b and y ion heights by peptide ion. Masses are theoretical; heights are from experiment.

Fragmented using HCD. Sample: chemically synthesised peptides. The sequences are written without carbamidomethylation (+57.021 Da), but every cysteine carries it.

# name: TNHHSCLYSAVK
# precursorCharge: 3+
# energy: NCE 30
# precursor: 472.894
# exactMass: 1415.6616
147.113 / 100 y1
216.098 / 7 b2
246.181 / 27 y2
289.128 / 5 b5++
317.218 / 35 y3
353.157 / 7 b3
369.143 / 34 b6++
404.250 / 45 y4
425.685 / 21 b7++
464.234 / 16 y8++
490.216 / 9 b4
507.217 / 20 b8++
532.763 / 18 y9++
550.733 / 23 b9++
567.314 / 68 y5
577.248 / 27 b5
601.293 / 36 y10++
658.314 / 26 y11++
680.398 / 30 y6
737.278 / 13 b6
840.428 / 17 y7
850.362 / 16 b7
927.460 / 7 y8
1064.519 / 6 y9

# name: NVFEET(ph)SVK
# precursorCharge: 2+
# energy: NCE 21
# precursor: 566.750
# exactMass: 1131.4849
147.113 / 2 y1
214.119 / 39 b2
333.213 / 1 y3
361.187 / 6 b3
460.194 / 6 y7++
490.230 / 2 b4
509.728 / 4 y8++
514.227 / 1 y4
643.270 / 4 y5
772.312 / 11 y6
919.381 / 100 y7

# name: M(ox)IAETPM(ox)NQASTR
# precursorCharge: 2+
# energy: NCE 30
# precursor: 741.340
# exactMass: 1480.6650
175.119 / 4 y1
261.127 / 55 b2
276.167 / 2 y2
332.164 / 50 b3
363.199 / 8 y3
434.236 / 9 y4
460.716 / 20 y8++
461.206 / 16 b4
511.240 / 8 y9++
562.254 / 8 b5
611.280 / 2 y11++
676.337 / 9 y6
823.373 / 3 y7
920.425 / 100 y8
1021.473 / 49 y9
1150.516 / 38 y10
1221.553 / 57 y11

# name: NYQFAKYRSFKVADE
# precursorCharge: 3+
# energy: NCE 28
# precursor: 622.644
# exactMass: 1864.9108
148.060 / 42 y1
263.087 / 40 y2
278.114 / 21 b2
334.124 / 4 y3
406.172 / 13 b3
433.193 / 4 y4
476.248 / 2 y8++
536.272 / 2 b8++
553.241 / 2 b4
557.780 / 13 y9++
561.288 / 2 y5
621.828 / 10 y10++
657.346 / 33 y11++
717.370 / 6 b11++
730.880 / 73 y12++
766.904 / 8 b12++
794.910 / 100 y13++
802.423 / 13 b13++
859.936 / 13 b14++
876.441 / 12 y14++

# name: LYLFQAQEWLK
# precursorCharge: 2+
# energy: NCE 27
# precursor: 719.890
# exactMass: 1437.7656
147.113 / 9 y1
260.197 / 7 y2
277.155 / 100 b2
390.239 / 35 b3
446.276 / 9 y3
451.740 / 4 y7++
525.274 / 7 y8++
537.307 / 4 b4
575.319 / 9 y4
581.816 / 10 y9++
663.348 / 5 y10++
665.366 / 3 b5
703.377 / 14 y5
736.403 / 3 b6
774.414 / 43 y6
902.473 / 48 y7
993.504 / 2 b8
1049.542 / 80 y8
1162.625 / 63 y9
1179.583 / 2 b9
1292.667 / 1 b10
1325.689 / 5 y10

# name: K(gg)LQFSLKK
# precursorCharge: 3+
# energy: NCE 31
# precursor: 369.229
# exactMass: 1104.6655
147.113 / 47 y1
194.650 / 4 y3++
238.166 / 13 y4++
275.208 / 71 y2
311.700 / 15 y5++
356.229 / 28 b2
375.729 / 6 y6++
388.292 / 38 y3
432.271 / 16 y7++
475.324 / 100 y4
484.288 / 21 b3
622.392 / 97 y5
631.356 / 2 b4
750.451 / 23 y6
863.535 / 16 y7

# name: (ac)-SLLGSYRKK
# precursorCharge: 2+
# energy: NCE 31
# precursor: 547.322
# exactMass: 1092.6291
147.113 / 7 y1
243.134 / 29 b2
275.208 / 3 y2
341.206 / 2 y5++
356.218 / 11 b3
369.716 / 13 y6++
413.239 / 4 b4
426.259 / 33 y7++
431.309 / 3 y3
482.801 / 12 y8++
594.372 / 6 y4
681.404 / 13 y5
738.426 / 100 y6
819.436 / 1 b7
851.510 / 26 y7
947.531 / 4 b8
964.594 / 1 y8

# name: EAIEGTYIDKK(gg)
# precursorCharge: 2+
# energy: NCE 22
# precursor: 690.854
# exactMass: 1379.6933
201.087 / 39 b2
261.156 / 16 y1
314.171 / 29 b3
389.251 / 14 y2
443.214 / 23 b4
500.235 / 5 b5
504.278 / 35 y3
534.272 / 13 y8++
590.814 / 50 y9++
601.283 / 10 b6
617.362 / 36 y4
626.333 / 8 y10++
764.346 / 9 b7
780.425 / 50 y5
877.430 / 7 b8
881.473 / 25 y6
938.494 / 100 y7
992.457 / 6 b9
1067.537 / 85 y8
1120.552 / 4 b10
1180.621 / 11 y9

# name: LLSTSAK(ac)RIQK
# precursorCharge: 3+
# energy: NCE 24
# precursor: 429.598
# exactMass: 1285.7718
147.113 / 2 y1
227.175 / 8 b2
436.769 / 6 y7++
487.293 / 6 y8++
530.809 / 100 y9++
544.357 / 1 y4
587.351 / 26 y10++
785.499 / 2 y6
872.531 / 3 y7

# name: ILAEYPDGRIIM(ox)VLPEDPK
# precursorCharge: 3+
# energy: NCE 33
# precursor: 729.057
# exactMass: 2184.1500
147.113 / 10 y1
227.175 / 33 b2
244.166 / 100 y2
298.213 / 10 b3
359.193 / 4 y3
427.255 / 5 b4
585.288 / 22 y5
692.387 / 6 y12++
698.372 / 4 y6
797.440 / 2 y7
798.427 / 21 y14++
879.958 / 8 y15++
944.476 / 5 y8
979.998 / 12 y17++
1036.540 / 2 y18++

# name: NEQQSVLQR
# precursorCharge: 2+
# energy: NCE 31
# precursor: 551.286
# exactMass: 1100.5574
175.119 / 21 y1
244.093 / 42 b2
303.178 / 22 y2
372.151 / 18 b3
416.262 / 68 y3
515.330 / 22 y4
602.362 / 100 y5
730.421 / 87 y6
858.479 / 91 y7

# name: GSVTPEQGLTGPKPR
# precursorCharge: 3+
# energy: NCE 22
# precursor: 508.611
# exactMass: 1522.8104
145.061 / 1 b2
244.129 / 5 b3
345.177 / 17 b4
477.280 / 2 y9++
541.801 / 2 y10++
590.328 / 100 y11++
640.852 / 37 y12++
690.386 / 4 y13++